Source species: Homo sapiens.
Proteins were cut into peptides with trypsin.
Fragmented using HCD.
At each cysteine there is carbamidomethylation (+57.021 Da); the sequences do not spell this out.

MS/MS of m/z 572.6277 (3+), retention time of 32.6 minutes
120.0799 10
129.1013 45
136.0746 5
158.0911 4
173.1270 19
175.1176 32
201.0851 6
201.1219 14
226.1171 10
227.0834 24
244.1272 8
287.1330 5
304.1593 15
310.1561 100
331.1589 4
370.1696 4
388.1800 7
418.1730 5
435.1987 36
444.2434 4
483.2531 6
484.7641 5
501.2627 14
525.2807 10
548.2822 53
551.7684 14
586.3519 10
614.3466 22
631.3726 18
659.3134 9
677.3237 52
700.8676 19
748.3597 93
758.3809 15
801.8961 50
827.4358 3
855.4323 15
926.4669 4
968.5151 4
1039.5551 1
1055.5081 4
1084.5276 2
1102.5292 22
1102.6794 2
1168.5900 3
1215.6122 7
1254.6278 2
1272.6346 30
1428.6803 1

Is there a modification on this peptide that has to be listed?
Affirmative: biotinylation on K7.

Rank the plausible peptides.
LSDKGLK[Biotin]AELMER
Chance of being right: 90%

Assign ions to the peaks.
175.1176 y1 | 304.1593 y2 | 435.1987 y3 | 548.2822 y4 | 677.3237 y5 | 748.3597 y6 | 1102.5292 y7 | 551.7684 y7++ | 1215.6122 y8 | 1272.6346 y9 | 700.8676 y10++ | 758.3809 y11++ | 801.8961 y12++ | 201.1219 b2 | 444.2434 b4 | 501.2627 b5 | 614.3466 b6 | 968.5151 b7 | 484.7641 b7++ | 1039.5551 b8 | 1168.5900 b9 | 158.0911 y1-NH3 | 287.1330 y2-NH3 | 418.1730 y3-NH3 | 659.3134 y5-H2O | 1084.5276 y7-H2O | 1254.6278 y9-H2O | 483.2531 b5-H2O | 173.1270 a2 | 586.3519 a6 | 201.0851 int. AE | 244.1272 int. DK | 331.1589 int. SDK | 388.1800 int. SDKG | 525.2807 int. GLK[Biotin]

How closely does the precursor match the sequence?
The error is -7.8 ppm relative to the theoretical m/z of 572.6321.

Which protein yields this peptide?
Heterogeneous nuclear ribonucleoprotein U (HNRNPU, Q00839), residues 25 to 37.

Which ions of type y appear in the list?
y1, y2, y3, y4, y5, y6, y7, y8, y9, y10, y11 and y12.